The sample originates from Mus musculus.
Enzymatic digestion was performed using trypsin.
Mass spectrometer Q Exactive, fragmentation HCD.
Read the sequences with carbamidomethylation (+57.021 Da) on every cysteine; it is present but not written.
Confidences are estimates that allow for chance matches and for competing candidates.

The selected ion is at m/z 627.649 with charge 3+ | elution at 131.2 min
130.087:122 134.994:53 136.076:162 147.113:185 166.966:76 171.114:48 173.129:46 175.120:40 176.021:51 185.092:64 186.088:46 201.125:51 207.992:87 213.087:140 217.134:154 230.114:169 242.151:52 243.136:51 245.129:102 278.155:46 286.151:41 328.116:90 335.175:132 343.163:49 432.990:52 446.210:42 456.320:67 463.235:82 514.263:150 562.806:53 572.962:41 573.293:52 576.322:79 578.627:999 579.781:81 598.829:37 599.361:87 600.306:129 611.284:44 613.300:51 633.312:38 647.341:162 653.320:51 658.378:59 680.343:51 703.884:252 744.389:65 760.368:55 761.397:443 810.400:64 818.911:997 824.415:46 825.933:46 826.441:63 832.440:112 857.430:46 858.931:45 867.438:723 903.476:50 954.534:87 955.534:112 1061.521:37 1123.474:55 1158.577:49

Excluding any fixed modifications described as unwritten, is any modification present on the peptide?
No, there is none to report.

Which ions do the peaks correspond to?
y(1)-NH3 (130.087), immonium Y (136.076), y(1) (147.113), internal PD-CO (185.092), internal QG (186.088), internal PD (213.087), a(2) (217.134), internal QI (242.151), b(2) (245.129), y(2) (278.155), internal PDD (328.116), y(3) (335.175), y(4)-NH3 (446.210), y(4) (463.235), y(5) (576.322), y(16)+++ (578.627), y(12)++ (647.341), b(12)++ (653.320), y(13)++ (703.884), internal PDDLYR (760.368), y(14)++ (761.397), y(15)-NH3++ (810.400), y(15)++ (818.911), y(8) (832.440), y(16)-NH3++ (858.931), y(16)++ (867.438), y(9) (903.476)

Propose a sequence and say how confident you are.
FPDDLYRAAGAQIQGMK (0.99)